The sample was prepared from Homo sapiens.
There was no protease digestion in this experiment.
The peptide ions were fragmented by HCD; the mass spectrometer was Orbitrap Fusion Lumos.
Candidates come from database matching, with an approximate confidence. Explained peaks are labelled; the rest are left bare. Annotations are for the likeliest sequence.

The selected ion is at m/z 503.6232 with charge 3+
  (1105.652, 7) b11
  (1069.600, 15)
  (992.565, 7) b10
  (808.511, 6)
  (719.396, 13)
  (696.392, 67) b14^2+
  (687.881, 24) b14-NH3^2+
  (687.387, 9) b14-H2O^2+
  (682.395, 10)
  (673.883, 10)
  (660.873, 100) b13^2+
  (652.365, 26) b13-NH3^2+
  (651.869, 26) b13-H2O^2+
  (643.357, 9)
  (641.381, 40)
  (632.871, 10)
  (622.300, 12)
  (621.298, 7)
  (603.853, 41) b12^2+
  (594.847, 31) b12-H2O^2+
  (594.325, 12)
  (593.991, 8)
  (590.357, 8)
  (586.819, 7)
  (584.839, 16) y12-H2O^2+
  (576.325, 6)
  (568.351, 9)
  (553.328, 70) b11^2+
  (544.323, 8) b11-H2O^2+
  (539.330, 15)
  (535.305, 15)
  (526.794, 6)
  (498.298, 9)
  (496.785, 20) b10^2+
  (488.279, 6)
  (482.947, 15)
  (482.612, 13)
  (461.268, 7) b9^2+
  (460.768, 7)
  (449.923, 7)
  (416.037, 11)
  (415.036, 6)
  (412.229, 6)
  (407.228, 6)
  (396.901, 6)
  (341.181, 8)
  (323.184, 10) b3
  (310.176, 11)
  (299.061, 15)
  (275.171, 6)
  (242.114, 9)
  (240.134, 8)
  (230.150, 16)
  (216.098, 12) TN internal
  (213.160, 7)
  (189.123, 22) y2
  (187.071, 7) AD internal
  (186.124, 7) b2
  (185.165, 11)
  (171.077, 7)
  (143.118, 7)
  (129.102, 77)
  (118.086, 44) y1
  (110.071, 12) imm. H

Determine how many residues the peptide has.
Residue count: 15.

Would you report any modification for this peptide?
No, none.

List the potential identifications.
- KGHGKKVADALTNAV: very high, 99%

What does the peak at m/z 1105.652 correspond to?
Peak m/z 1105.652 -> b11: the first 11 residues (KGHGKKVADAL), charge 1+.

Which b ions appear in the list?
b2, b3, b9, b10, b11, b12, b13 and b14.